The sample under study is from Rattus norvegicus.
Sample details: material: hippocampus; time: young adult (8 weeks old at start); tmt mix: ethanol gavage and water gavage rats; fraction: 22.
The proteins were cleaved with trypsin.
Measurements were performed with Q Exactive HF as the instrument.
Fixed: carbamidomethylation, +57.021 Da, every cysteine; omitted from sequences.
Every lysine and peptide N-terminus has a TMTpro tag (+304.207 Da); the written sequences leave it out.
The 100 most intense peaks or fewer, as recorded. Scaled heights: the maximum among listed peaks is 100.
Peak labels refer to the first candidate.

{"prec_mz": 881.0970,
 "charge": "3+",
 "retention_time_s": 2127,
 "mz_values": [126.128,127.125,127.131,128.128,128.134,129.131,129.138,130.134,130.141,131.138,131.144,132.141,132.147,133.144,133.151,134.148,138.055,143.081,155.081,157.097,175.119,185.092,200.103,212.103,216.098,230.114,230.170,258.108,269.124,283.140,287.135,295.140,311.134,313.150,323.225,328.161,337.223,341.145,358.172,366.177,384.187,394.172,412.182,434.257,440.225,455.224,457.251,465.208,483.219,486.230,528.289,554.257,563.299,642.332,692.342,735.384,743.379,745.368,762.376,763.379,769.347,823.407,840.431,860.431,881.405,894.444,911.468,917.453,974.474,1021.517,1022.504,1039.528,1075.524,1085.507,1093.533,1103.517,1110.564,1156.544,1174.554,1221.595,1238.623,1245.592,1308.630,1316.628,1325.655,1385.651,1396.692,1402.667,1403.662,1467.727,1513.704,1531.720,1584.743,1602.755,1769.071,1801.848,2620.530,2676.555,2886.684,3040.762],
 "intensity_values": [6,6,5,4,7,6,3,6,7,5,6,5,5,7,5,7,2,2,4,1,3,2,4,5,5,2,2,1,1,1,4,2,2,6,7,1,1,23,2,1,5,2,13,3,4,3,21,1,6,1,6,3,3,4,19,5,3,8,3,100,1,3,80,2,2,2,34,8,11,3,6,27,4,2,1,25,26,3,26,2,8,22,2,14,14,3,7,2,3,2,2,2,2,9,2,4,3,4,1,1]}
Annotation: 175.119 is y1 +R | 457.251 is y5 | 528.289 is y6 +A | 642.332 is y7 +N | 743.379 is y8 +T | 840.431 is y9 +P | 911.468 is y10 +A | 1039.528 is y11 +Q | 1110.564 is y12 +A | 1238.623 is y13 +Q | 1325.655 is y14 +S | 1396.692 is y15 +A | 1467.727 is y16 +A | 434.257 is b1 +E | 563.299 is b2 +E | 692.342 is b3 +E | 763.379 is b4 +A | 860.431 is b5 +P | 917.453 is b6 +G | 974.474 is b7 +G | 1103.517 is b8 +E | 1174.554 is b9 +A | 1245.592 is b10 +A | 1316.628 is b11 +A | 1403.662 is b12 +S | 1531.720 is b13 +Q | 1602.755 is b14 +A | 1801.848 is b16 +QA | 440.225 is y5-NH3 | 823.407 is y9-NH3 | 894.444 is y10-NH3 | 1021.517 is y11-H2O | 1022.504 is y11-NH3 | 1093.533 is y12-NH3 | 1221.595 is y13-NH3 | 1308.630 is y14-NH3 | 745.368 is b4-H2O | 1085.507 is b8-H2O | 1156.544 is b9-H2O | 1385.651 is b12-H2O | 1513.704 is b13-H2O | 1584.743 is b14-H2O | 735.384 is a4 | 1075.524 is a8 | 143.081 is int(AA) | 155.081 is int(PG) | 200.103 is int(QA) | 212.103 is int(PGG) | 216.098 is int(SQ) | 230.114 is int(AAS) | 258.108 is int(GEA) | 269.124 is int(ASQ-H2O) | 283.140 is int(NAP) | 287.135 is int(ASQ) | 295.140 is int(PTN-H2O) | 313.150 is int(PTN) | 328.161 is int(QAQ) | 341.145 is int(PGGE) | 358.172 is int(AASQ) | 384.187 is int(APTN) | 412.182 is int(PGGEA) | 483.219 is int(PGGEAA) | 126.128 is reporter | 127.125 is reporter | 127.131 is reporter | 128.128 is reporter | 128.134 is reporter | 129.131 is reporter | 129.138 is reporter | 130.134 is reporter | 130.141 is reporter | 131.138 is reporter | 131.144 is reporter | 132.141 is reporter | 132.147 is reporter | 133.144 is reporter | 133.151 is reporter | 134.148 is reporter
What it could be: {"EEEAPGGEAAASQAQAPTNAPGGAR": 0.99}
Modifications: only the fixed ones | Formula: C102[13C]7H174N32[15N]2O42 | Calculated mass: 2640.2700 Da | Precursor mass error: -0.3 ppm | Intensity explained: 94% | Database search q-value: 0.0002 | Protein match: DNA polymerase epsilon 4, accessory subunit (Pole4, A0ABK0L8D4) | Residues: 14-38 | Protein's organism: Rattus norvegicus | Neutral mass: 2640.269 Da | Stretches of unproven order: P21-A24